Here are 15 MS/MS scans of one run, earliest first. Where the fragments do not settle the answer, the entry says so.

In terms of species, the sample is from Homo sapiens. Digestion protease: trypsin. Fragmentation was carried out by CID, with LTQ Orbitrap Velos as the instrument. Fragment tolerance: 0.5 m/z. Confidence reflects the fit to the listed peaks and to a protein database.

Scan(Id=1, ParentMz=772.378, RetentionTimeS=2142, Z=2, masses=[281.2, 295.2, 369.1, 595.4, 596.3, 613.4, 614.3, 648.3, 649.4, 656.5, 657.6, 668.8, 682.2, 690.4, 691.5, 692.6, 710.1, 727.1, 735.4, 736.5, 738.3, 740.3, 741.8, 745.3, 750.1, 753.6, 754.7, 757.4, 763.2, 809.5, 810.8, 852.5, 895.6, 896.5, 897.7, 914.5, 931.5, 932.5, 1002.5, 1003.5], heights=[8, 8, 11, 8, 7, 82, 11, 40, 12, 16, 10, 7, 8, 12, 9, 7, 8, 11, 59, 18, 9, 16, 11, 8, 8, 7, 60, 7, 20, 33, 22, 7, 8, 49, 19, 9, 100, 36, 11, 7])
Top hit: KADVQAPVSPSETSQ
Estimated probability: 0.90
Mods: none
Species: Homo sapiens
Order not fixed by the main ion series: K1-Q5, P7-V8, P10-Q15
Peak identities: b6-H2O (595.4), b6 (613.4), b6 isotope (614.3), y6 (648.3), y6 isotope (649.4), y7 (735.4), y7 isotope (736.5), b8 (809.5), b9 (896.5), y9-NH3 (914.5), y9 (931.5), y9 isotope (932.5), y10 (1002.5), y10 isotope (1003.5)

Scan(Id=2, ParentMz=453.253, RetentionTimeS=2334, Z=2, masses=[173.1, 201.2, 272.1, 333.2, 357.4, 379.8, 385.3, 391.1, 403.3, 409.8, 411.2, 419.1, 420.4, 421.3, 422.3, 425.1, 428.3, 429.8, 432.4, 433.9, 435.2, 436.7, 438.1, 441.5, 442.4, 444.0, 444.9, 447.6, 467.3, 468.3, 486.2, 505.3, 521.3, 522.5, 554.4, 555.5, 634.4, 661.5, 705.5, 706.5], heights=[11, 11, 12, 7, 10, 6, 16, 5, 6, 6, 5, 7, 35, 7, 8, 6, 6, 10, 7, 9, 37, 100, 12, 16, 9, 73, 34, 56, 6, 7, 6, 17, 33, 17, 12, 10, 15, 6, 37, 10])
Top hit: SLALTSASR
Estimated probability: 0.99
Mods: none
Species: Homo sapiens
Order not fixed by the main ion series: A7-R9
Peak identities: a2 (173.1), b2 (201.2), b3 (272.1), y3 (333.2), b4 (385.3), y4-NH3 (403.3), y8²⁺ (409.8), y4 (420.4), y4 isotope (421.3), p-H2O²⁺ (444.0), b5-H2O (468.3), b5 (486.2), y5 (521.3), y6 (634.4), y7 (705.5), y7 isotope (706.5)

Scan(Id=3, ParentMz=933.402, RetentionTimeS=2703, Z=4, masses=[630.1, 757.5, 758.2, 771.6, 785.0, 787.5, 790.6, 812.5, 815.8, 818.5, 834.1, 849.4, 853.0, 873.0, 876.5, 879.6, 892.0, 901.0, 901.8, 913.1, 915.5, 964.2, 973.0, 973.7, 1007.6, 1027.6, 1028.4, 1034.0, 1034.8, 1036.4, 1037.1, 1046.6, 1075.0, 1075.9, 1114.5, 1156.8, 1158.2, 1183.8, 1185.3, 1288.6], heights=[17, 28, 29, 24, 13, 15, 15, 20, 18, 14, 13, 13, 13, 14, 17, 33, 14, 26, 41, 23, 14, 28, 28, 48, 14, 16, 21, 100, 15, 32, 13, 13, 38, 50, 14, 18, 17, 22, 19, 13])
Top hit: Q[Deamidated]GSGSSQPM[Oxidation]EVQEGYGFGSGDDPYSSAEPHVSGVKR
Estimated probability: 0.25
Next best: QGSGSSQPM[Oxidation]EVQEGYGFGSGDDPYSSAEPHVSGVKR selected as M+1, 0.20; QGSGSSQ[Deamidated]PM[Oxidation]EVQEGYGFGSGDDPYSSAEPHVSGVKR, 0.20; QGSGSSQPM[Oxidation]EVQ[Deamidated]EGYGFGSGDDPYSSAEPHVSGVKR, 0.15
Species: Homo sapiens
Peak identities for the first candidate: y18³⁺ (630.1), y14²⁺ (757.5), y22³⁺ (771.6), y23³⁺ (790.6), y8 (879.6), y17²⁺ (901.0), y19²⁺ (973.0), y20²⁺ (1046.6), y21²⁺ (1075.0), y22²⁺ (1156.8), b23²⁺ (1158.2), y23²⁺ (1185.3)

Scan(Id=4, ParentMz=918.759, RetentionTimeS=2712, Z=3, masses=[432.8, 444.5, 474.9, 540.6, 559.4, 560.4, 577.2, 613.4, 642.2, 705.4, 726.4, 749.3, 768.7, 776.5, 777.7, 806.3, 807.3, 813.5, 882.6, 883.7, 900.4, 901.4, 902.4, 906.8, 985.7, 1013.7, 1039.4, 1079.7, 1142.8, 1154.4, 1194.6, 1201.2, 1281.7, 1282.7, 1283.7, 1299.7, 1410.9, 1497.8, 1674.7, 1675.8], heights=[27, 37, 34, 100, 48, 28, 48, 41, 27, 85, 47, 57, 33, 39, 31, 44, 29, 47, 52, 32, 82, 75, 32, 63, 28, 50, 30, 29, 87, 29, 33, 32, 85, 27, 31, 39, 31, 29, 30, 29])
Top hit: RASQGLLSSIENSESDSSEAKEEGSR selected as M+1
Estimated probability: 0.55
Next best: RASQGLLSSIEN[Deamidated]SESDSSEAKEEGSR, 0.35
A deamidated peptide is hard to tell from a heavier isotope of the unmodified one.
Species: Homo sapiens
Peak identities for the first candidate: y10²⁺ (540.6), y5 (577.2), b6 (613.4), y6 (705.4), b7 (726.4), y14²⁺ (749.3), y7 (776.5), y15²⁺ (806.3), b8 (813.5), b9-H2O (882.6), b9-H2O isotope (883.7), b9 (900.4), a10 (985.7), b10 (1013.7), y10 (1079.7), b11 (1142.8), y11 (1194.6), y12 (1281.7), y12 isotope (1282.7), y13 (1410.9), y14 (1497.8), b16 (1674.7), b16 isotope (1675.8)

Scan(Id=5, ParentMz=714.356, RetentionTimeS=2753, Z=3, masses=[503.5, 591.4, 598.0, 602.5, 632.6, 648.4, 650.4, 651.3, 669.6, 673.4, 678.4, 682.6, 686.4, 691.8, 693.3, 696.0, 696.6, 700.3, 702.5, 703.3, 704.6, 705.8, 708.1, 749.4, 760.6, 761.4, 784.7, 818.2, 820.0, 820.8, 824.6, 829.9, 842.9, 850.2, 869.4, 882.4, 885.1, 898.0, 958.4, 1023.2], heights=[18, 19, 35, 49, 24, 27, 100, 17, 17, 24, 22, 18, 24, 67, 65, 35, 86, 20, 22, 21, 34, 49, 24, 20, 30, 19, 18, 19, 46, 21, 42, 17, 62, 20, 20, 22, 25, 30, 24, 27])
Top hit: SGPSAGSAAGVPGGTGGLSAVSSGPR
Estimated probability: 0.90
Mods: none
Species: Homo sapiens
Order not fixed by the main ion series: S1-G6, S7-A9, P12-L18, S22-R26
Peak identities: y5 (503.5), y6 (602.5), y15²⁺ (650.4), y7 (673.4), b18-H2O²⁺ (682.6), b9 (686.4), b18²⁺ (691.8), y16²⁺ (700.3), y8 (760.6), b21²⁺ (820.0), b11-H2O (824.6), y20²⁺ (842.9)

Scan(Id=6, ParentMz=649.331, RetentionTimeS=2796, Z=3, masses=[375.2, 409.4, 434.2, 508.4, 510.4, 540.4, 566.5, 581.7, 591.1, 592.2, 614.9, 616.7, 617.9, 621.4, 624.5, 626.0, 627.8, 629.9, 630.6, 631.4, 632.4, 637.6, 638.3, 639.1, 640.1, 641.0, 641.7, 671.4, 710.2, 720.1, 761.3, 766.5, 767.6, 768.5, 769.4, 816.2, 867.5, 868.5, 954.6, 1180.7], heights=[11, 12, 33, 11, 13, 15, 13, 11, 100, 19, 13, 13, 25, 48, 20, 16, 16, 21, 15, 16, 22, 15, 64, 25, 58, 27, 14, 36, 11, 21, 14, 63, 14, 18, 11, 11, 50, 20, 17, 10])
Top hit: SHSVVQQPESPVYVGHPV
Estimated probability: 0.99
Mods: none
Species: Homo sapiens
Order not fixed by the main ion series: S1-V4, P8-E9, P11-V12, V14-V18
Peak identities: y8²⁺ (434.2), y5 (508.4), b5 (510.4), b10²⁺ (540.4), y11²⁺ (591.1), b6 or b12²⁺ (638.3), y6 (671.4), b13²⁺ (720.1), b7 (766.5), b7 isotope (767.6), y14²⁺ (768.5), y8 (867.5), y8 isotope (868.5), y9 (954.6), y11 (1180.7)

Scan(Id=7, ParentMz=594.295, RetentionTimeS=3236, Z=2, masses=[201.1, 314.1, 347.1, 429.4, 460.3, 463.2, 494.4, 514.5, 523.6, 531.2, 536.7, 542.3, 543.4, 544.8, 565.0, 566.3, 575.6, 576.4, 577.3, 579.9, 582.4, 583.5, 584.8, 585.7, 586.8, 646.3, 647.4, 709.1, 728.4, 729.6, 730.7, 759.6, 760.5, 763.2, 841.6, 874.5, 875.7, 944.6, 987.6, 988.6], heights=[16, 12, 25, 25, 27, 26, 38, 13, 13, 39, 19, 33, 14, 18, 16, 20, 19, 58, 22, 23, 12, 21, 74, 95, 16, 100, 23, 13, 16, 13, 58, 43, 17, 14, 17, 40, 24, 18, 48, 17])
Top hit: AELDIDALN[Deamidated]GR
Estimated probability: 0.90
Mods: deamidation on N9
Species: Homo sapiens
Order not fixed by the main ion series: A1-E2, N9-R11
Peak identities: b2 (201.1), b3 (314.1), y3 (347.1), b4 (429.4), y4 (460.3), y9²⁺ (494.4), y5 (531.2), b5 (542.3), b5 isotope (543.4), p-H2O²⁺ (585.7), y6 (646.3), y6 isotope (647.4), b7 (728.4), y7 (759.6), y7 isotope (760.5), b8 (841.6), y8 (874.5), y9 (987.6), y9 isotope (988.6)

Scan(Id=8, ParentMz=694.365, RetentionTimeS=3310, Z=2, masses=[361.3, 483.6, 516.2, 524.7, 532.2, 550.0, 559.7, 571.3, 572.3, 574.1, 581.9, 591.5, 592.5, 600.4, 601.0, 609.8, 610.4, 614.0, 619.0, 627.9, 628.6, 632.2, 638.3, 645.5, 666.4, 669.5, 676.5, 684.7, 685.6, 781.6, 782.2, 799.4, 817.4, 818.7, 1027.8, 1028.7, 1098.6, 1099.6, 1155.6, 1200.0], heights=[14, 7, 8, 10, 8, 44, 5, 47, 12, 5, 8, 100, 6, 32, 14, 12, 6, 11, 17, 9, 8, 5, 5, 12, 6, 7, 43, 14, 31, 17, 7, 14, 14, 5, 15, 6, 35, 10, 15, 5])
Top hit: TSTPTTDLPIKVD
Estimated probability: 0.99
Mods: none
Species: Homo sapiens
Order not fixed by the main ion series: T1-S2, P4-T6, D7-L8, P9-I10
Peak identities: y3 (361.3), y10²⁺ (550.0), y5 (571.3), y5 isotope (572.3), y11-H2O²⁺ (591.5), y11²⁺ (600.4), b12²⁺ (627.9), y6-H2O (666.4), p-H2O²⁺ (685.6), y7 (799.4), b8 (817.4), y10 (1098.6), y10 isotope (1099.6), b11 (1155.6)

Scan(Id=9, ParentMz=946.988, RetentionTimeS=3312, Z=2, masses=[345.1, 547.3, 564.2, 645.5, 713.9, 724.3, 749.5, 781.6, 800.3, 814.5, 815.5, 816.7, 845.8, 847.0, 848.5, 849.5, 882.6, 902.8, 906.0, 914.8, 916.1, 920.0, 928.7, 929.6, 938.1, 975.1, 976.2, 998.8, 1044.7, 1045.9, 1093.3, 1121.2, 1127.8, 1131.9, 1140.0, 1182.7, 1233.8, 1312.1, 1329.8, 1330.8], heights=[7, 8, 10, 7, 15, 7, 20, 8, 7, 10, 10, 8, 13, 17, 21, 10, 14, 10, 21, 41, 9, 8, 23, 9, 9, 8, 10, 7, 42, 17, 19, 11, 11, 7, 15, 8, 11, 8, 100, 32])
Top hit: GFSSNAPTSPVVYQLPTK
Estimated probability: 0.90
Mods: none
Species: Homo sapiens
Order not fixed by the main ion series: G1-A6, P7-T8, P10-V11, Y13-L15, P16-K18
Peak identities: y3 (345.1), b6-NH3 (547.3), b6 (564.2), y6 (749.5), y7 (848.5), p-H2O²⁺ (938.1), y9 (1044.7), y9 isotope (1045.9), y10 (1131.9), y12 (1329.8), y12 isotope (1330.8)

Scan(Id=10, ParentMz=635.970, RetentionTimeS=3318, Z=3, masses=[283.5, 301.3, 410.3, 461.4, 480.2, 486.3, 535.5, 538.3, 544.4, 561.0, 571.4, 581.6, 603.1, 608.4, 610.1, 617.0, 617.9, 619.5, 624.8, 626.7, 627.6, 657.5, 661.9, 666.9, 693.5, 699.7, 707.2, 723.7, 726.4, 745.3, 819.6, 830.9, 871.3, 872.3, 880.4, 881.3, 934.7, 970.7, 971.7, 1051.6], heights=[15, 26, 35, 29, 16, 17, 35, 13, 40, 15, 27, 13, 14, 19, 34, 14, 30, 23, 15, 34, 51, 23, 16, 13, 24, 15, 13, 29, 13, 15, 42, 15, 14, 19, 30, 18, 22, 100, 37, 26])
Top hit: GNRTDISLDDPNFWQK
Estimated probability: 0.99
Mods: none
Order not fixed by the main ion series: G1-I6, S7-D10, P11-N12, W14-Q15
Peak identities: y6²⁺ (410.3), y3 (461.4), b10-H2O²⁺ (535.5), b5 or b10²⁺ (544.4), y4 (608.4), b6 (657.5), b13²⁺ (723.7), b7-H2O (726.4), y6 (819.6), b15²⁺ (880.4)

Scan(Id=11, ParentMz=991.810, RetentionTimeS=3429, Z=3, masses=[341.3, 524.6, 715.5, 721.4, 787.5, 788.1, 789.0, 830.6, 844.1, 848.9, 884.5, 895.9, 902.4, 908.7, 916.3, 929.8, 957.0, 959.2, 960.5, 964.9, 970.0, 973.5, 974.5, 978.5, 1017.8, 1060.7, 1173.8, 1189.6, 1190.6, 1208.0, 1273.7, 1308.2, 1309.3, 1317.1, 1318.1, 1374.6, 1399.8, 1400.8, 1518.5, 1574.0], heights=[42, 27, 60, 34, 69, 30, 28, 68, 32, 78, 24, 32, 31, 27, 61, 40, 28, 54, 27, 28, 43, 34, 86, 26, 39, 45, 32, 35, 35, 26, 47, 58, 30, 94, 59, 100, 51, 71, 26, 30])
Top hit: ILPVYEQGSHFQPSTVEMVDGETSPPK selected as M+1
Estimated probability: 0.60
Next best: ILPVYEQ[Deamidated]GSHFQPSTVEMVDGETSPPK, 0.20; ILPVYEQGSHFQ[Deamidated]PSTVEMVDGETSPPK, 0.10
Species: Homo sapiens
Peak identities for the first candidate: y3 (341.3), y7 or b6 (715.5), y15²⁺ (787.5), y8 (830.6), y25³⁺ or y17-H2O²⁺ (916.3), y9 (929.8), b17²⁺ (957.0), y10 (1060.7), y11 (1189.6), b12 (1399.8), y15 (1574.0)

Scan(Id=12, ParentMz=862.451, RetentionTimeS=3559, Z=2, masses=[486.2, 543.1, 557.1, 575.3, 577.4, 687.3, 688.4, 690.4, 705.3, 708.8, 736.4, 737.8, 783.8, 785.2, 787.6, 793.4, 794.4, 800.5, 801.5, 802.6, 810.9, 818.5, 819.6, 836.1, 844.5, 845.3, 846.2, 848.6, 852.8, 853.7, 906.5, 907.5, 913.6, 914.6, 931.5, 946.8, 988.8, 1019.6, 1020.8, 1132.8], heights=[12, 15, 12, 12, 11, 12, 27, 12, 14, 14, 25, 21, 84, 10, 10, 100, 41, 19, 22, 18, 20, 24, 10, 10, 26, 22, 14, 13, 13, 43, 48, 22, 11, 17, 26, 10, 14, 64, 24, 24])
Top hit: QYQTAIIIGPDGHPLT
Estimated probability: 0.90
Mods: none
Order not fixed by the main ion series: Q1-A5, P10-T16
Peak identities: b5-NH3 (575.3), b6-H2O (687.3), b6-NH3 (688.4), b6 (705.3), y7 (736.4), y8 (793.4), y8 isotope (794.4), b7-H2O (800.5), b7-NH3 (801.5), b7 (818.5), b7 isotope (819.6), p-H2O²⁺ (853.7), y9 (906.5), y9 isotope (907.5), b8-H2O (913.6), b8-NH3 (914.6), b8 (931.5), y10 (1019.6), y11 (1132.8)

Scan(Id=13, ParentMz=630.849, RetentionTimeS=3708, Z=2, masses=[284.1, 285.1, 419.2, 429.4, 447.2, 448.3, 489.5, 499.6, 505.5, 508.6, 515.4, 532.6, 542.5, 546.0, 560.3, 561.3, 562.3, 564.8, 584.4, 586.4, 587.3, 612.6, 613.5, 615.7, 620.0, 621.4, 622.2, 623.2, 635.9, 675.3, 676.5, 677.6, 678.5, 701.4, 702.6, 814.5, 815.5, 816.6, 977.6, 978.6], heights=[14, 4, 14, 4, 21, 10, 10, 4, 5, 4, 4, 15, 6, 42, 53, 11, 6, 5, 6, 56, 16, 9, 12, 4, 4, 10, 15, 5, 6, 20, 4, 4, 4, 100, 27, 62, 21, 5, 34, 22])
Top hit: GLIYIDPSNLR
Estimated probability: 0.99
Mods: none
Species: Homo sapiens
Order not fixed by the main ion series: G1-L2, P7-R11
Peak identities: b3 (284.1), a4 (419.2), b4-H2O (429.4), b4 (447.2), y8²⁺ or y4 (489.5), b5-H2O (542.5), y9²⁺ (546.0), b5 (560.3), b5 isotope (561.3), y5 (586.4), y5 isotope (587.3), p-H2O²⁺ (622.2), b6 (675.3), b6 isotope (676.5), y6 (701.4), y6 isotope (702.6), y7 (814.5), y7 isotope (815.5), y8 (977.6), y8 isotope (978.6)

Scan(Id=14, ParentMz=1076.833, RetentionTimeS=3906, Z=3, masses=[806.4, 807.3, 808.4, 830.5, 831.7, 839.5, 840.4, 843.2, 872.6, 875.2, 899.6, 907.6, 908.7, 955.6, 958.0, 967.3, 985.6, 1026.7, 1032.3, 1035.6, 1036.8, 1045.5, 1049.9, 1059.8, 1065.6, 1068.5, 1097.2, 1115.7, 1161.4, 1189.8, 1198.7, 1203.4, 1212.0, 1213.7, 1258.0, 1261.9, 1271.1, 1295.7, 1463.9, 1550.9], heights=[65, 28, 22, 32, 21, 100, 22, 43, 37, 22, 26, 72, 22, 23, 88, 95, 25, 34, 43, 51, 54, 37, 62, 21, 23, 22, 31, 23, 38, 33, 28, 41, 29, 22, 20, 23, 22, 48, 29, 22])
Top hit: VASSSSGNN[Deamidated]FLSGSPASPM[Oxidation]GDILQTPQFQMR
Estimated probability: 0.20
Next best: VASSSSGN[Deamidated]NFLSGSPASPM[Oxidation]GDILQTPQFQMR, 0.20; VASSSSGNNFLSGSPASPM[Oxidation]GDILQTPQFQMR selected as M+1, 0.05
Peak identities for the first candidate: y6 (806.4), y6 isotope (807.3), y14²⁺ (839.5), y7 (907.6), y7 isotope (908.7), y17²⁺ (967.3), b22-H2O²⁺ (1032.3), y8 (1035.6), b11 (1065.6), b24²⁺ (1161.4), b25-H2O²⁺ (1203.4), b25²⁺ (1212.0), y10 or y23-NH3²⁺ (1261.9)

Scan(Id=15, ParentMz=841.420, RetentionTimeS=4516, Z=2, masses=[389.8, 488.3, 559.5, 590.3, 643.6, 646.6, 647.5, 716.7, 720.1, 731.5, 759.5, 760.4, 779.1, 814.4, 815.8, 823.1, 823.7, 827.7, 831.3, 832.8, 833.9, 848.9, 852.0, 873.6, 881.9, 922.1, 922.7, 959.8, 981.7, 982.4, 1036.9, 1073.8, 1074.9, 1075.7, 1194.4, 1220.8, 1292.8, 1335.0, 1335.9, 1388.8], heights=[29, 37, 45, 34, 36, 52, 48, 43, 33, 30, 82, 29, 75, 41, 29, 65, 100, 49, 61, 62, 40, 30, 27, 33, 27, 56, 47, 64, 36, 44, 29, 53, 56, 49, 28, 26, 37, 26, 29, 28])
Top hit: DSGSGGFNSLISAVLEK selected as M+1
Estimated probability: 0.80
Peak identities: y4 (488.3), y5 (559.5), y6 (646.6), y7 (759.5), y7 isotope (760.4), b10 (922.7), y9 (959.8), y10 (1073.8), y11 (1220.8), b14 (1292.8), y13 (1335.0), b15-NH3 (1388.8)